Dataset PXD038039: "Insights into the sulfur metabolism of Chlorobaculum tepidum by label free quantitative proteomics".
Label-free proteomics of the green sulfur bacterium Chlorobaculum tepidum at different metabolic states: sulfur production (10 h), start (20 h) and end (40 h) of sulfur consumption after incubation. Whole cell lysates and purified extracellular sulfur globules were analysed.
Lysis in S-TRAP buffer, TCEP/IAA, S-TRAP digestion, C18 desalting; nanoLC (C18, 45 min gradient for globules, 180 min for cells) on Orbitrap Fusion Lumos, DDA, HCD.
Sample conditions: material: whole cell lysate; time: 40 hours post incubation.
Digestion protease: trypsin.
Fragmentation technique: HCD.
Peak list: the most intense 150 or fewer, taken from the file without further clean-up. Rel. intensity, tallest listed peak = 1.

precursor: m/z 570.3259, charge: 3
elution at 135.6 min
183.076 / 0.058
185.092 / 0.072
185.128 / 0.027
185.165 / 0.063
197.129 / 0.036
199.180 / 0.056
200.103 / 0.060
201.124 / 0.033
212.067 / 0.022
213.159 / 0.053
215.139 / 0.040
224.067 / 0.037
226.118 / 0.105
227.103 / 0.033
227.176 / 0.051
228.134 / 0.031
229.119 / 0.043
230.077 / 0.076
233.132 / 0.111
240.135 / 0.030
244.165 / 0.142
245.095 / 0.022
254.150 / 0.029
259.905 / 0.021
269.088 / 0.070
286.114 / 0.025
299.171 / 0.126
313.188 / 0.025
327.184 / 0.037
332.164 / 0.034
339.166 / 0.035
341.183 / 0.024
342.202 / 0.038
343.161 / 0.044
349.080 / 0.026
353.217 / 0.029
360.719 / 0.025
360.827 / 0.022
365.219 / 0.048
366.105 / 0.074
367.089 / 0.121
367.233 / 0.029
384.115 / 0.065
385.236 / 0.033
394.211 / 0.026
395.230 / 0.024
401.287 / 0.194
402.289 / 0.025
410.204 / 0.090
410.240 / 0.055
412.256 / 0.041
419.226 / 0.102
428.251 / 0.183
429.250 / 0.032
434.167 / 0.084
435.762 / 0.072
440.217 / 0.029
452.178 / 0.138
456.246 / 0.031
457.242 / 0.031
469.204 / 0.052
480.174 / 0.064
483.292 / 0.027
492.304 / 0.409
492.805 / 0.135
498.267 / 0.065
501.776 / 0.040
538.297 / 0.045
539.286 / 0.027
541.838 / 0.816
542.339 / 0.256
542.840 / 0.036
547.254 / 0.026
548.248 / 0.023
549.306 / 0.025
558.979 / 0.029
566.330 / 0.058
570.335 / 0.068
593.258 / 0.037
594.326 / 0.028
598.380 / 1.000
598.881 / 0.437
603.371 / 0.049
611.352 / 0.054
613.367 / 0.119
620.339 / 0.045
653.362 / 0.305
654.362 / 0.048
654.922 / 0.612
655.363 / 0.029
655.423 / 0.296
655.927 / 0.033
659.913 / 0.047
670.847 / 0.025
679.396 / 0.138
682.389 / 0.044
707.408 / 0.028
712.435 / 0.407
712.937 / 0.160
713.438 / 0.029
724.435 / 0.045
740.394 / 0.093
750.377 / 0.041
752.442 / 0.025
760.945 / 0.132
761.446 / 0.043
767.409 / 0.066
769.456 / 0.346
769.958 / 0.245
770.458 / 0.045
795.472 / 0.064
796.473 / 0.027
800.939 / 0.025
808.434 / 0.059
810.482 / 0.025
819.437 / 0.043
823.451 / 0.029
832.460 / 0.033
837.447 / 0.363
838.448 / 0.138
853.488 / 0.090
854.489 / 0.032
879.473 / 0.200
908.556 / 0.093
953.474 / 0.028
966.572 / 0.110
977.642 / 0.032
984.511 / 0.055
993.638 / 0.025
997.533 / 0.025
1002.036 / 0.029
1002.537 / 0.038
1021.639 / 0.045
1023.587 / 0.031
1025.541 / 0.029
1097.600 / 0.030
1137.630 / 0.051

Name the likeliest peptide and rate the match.
GNNDLLVITRPDIIR 99%

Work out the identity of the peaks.
185.165 → internal-LV-CO
197.129 → internal-IT-H2O
199.180 → internal-LL-CO
201.124 → internal-DL-CO
213.159 → internal-LV
215.139 → internal-IT
227.176 → internal-LL
229.119 → internal-DL
230.077 → internal-ND
269.088 → b3-NH3
286.114 → b3
342.202 → internal-DLL
343.161 → internal-NDL
384.115 → b4-NH3
385.236 → y6²⁺
401.287 → y3
402.289 → y3+i
435.762 → y7²⁺
456.246 → internal-NDLL
492.304 → y8²⁺
492.805 → y8²⁺+i
541.838 → y9²⁺
542.339 → y9²⁺+i
542.840 → y9²⁺+2i
598.380 → y10²⁺
598.881 → y10²⁺+i
613.367 → y5
654.922 → y11²⁺
655.423 → y11²⁺+i
655.927 → y11²⁺+2i
712.435 → y12²⁺
712.937 → y12²⁺+i
713.438 → y12²⁺+2i
752.442 → y6-NH3
760.945 → y13-NH3²⁺
761.446 → y13-NH3²⁺+i
853.488 → y7-NH3
854.489 → y7-NH3+i
966.572 → y8-NH3
Probable second peptide in the scan: AQLNALLFPSPQPSPK (3+), giving b2 200.103, y2 244.165, b3 313.188, y4 428.251, b5 498.267, b6 611.352, y6 653.362, b7 724.435, y7 740.394, y8 837.447, y9 984.511, y10 1097.600